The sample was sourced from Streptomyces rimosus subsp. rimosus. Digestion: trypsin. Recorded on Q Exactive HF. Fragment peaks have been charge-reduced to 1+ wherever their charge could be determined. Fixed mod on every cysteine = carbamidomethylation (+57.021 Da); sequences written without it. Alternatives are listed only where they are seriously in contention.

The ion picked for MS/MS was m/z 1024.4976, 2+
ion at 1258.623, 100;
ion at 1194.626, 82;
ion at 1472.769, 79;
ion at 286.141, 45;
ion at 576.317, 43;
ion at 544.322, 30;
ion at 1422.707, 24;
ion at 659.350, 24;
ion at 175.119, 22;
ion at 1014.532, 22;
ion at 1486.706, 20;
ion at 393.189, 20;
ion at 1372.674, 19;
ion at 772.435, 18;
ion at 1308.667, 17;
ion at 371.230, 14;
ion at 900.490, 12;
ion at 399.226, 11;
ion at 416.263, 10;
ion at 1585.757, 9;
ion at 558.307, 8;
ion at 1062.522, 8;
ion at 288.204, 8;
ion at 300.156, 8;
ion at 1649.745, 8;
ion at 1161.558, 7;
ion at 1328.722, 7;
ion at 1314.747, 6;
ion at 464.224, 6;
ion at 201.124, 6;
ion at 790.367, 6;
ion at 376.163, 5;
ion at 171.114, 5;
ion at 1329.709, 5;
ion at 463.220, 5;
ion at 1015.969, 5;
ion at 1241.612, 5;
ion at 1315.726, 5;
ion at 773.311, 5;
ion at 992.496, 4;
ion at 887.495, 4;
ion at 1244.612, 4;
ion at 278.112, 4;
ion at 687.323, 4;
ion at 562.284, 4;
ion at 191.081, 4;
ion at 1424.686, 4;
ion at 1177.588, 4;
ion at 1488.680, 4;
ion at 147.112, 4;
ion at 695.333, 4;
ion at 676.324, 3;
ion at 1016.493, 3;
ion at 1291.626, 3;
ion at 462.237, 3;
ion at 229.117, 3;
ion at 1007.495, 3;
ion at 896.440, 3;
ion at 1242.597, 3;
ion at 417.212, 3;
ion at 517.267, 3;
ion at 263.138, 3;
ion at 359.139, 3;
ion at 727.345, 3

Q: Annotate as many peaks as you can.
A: y1 = 175.119 | y2 = 288.204 | y3 = 416.263 | y4 = 544.322 | y5 = 659.350 | y6 = 772.435 | y7 = 900.490 | y8 = 1014.532 | y9 = 1161.558 | y10 = 1258.623 | y11 = 1372.674 | y12 = 1486.706 | y13 = 1649.745 | b2 = 171.114 | b3 = 286.141 | b4 = 399.226 | b5 = 562.284 | b6 = 676.324 | b7 = 790.367 | y10-CH4SO = 1194.626 | y10-NH3 = 1241.612 | y11-CH4SO = 1308.667 | y12-CH4SO = 1422.707 | a4 = 371.230 | precursor-CH4SO 2+ = 992.496 | precursor-NH3 2+ = 1015.969 | internal DL-CO = 201.124 | internal DL = 229.117 | internal YN = 278.112 | internal ADL = 300.156 | internal NPM[Oxidation] = 359.139 | internal ADLY = 463.220

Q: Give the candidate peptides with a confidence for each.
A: VADLYNNPM[Oxidation]NQLDQQLR (confidence 99%)

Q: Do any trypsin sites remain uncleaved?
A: It has none.

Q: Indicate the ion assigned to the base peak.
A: m/z 1258.623 represents y10, namely the last 10 residues (PMNQLDQQLR), charge 1+.